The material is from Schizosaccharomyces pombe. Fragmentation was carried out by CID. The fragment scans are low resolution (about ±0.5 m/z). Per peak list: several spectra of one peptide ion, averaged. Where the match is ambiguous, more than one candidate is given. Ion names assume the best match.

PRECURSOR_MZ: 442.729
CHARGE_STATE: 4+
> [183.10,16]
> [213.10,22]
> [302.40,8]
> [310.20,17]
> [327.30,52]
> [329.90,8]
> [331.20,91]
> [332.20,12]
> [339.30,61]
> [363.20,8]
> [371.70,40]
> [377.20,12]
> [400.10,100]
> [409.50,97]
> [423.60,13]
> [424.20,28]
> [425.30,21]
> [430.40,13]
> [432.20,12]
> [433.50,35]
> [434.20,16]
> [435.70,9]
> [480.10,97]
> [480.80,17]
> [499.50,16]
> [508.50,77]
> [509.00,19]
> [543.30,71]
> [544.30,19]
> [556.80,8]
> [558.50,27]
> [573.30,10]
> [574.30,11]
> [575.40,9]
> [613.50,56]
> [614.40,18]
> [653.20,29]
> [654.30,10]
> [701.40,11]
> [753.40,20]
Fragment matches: 331.20 [y3]; 543.30 [y5]; 753.40 [y7]; 377.20 [y7++]; 558.50 [y10++]; 327.30 [b5++]; 508.50 [b8++]; 339.30 [b8+++]; 556.80 [b9++]; 371.70 [b9+++]; 613.50 [b10++]; 409.50 [b10+++]; 480.10 [b12+++]; 424.20 [b3-NH3]; 544.30 [y5 isotope]
Candidate peptides:
1. FRHPDPHQPLPDPSK [0.90]
Mods: none
Calculated monoisotopic mass: 1766.8853 Da
Matched intensity: 62%
Backbone bonds with an ion: 5 of 14
Protein match: Probable NADH-ubiquinone oxidoreductase C3A11.07, mitochondrial (SPAC3A11.07, O14121)
Residues: 77-91
Organism: Schizosaccharomyces pombe
Order taken from the database: F1-D5, P6-Q8, P11-D12, P13-K15